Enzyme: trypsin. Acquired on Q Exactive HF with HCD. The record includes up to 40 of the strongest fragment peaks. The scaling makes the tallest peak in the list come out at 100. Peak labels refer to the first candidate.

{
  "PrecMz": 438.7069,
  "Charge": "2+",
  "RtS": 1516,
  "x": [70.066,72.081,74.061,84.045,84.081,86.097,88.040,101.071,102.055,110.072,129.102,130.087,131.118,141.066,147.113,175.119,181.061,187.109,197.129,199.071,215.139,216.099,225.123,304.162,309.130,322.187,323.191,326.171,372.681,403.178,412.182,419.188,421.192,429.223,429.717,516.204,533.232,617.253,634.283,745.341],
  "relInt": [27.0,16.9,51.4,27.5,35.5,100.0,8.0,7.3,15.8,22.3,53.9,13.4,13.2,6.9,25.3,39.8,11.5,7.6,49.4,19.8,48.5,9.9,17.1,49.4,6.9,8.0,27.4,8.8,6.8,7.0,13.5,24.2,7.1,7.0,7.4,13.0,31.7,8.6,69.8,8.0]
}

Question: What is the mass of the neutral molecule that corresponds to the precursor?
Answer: (m/z − 1.00728) × 2 = 875.399 Da.

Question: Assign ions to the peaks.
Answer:
ion	m/z
y1+ +R	175.12
y2+ +E	304.16
y3+ +D	419.19
y4+ +N	533.23
y5+ +T	634.28
y4-NH3+	516.20
y5-NH3+	617.25
y5-NH3++	309.13
b2-H2O+	225.12
b3-H2O+	326.17
a1+	102.06
a2+	215.14
internal TN	216.10
immonium T	74.06
immonium E-H2O	84.05
immonium L/I	86.10
immonium D	88.04

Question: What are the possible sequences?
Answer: ELTNDER (0.99)

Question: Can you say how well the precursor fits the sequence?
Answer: Against the calculated m/z of 438.7065, the error is +0.9 ppm.

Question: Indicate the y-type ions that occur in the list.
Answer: y1, y2, y3, y4 and y5.

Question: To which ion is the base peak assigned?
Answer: m/z 86.097, ion immonium L/I, the immonium ion of leucine or isoleucine.

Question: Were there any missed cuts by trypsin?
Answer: None.